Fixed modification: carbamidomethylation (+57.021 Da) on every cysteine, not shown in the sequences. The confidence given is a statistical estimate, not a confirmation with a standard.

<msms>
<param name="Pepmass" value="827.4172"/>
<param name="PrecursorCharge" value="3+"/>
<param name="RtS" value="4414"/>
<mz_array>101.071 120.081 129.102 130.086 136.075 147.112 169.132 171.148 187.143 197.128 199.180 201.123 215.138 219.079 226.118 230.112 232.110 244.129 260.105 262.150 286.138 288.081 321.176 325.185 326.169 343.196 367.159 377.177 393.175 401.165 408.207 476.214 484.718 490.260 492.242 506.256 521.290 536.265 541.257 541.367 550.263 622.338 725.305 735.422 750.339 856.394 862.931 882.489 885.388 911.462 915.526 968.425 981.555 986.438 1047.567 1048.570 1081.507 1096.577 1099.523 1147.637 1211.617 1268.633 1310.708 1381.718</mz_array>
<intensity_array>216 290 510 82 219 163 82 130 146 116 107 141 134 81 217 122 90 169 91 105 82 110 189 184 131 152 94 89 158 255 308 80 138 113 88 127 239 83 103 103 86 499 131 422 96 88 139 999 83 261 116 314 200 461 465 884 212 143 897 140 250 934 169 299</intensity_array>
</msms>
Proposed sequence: DKPGPDSSTTIIGDDVFLTLSSSK (0.99)
PTMs: none
Elemental formula: C107H174N26O41
Theoretical neutral mass: 2479.2330 Da
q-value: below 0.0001
Protein: Eukaryotic translation initiation factor 3 subunit G (LOC116300807, A0A6P8IFV1)
Location: 88-111
Neutral mass: 2479.230 Da
Peaks accounted for: 147.112: y1; 321.176: y3; 408.207: y4; 521.290: y5; 622.338: y6; 735.422: y7; 882.489: y8; 981.555: y9; 1096.577: y10; 1211.617: y11; 1268.633: y12; 1381.718: y13; 244.129: b2; 885.388: b9; 986.438: b10; 1099.523: b11; 550.263: b11++; 750.339: b15++; 129.102: y1-H2O; 130.086: y1-NH3; 226.118: b2-H2O; 968.425: b10-H2O; 484.718: b10-H2O++; 1081.507: b11-H2O; 541.257: b11-H2O++; 187.143: internal TI-CO; 197.128: internal TI-H2O; 201.123: internal LS; 215.138: internal TI; 286.138: internal IGD; 288.081: internal GDD; 367.159: internal PGPD; 401.165: internal IGDD; 120.081: imm F

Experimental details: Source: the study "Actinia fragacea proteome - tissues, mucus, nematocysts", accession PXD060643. Species sampled: Actinia fragacea. The sample: material: nematocysts; extract: SDT buffer protein extract, trypsin digest. The protease used was trypsin. Data were collected on Q Exactive HF.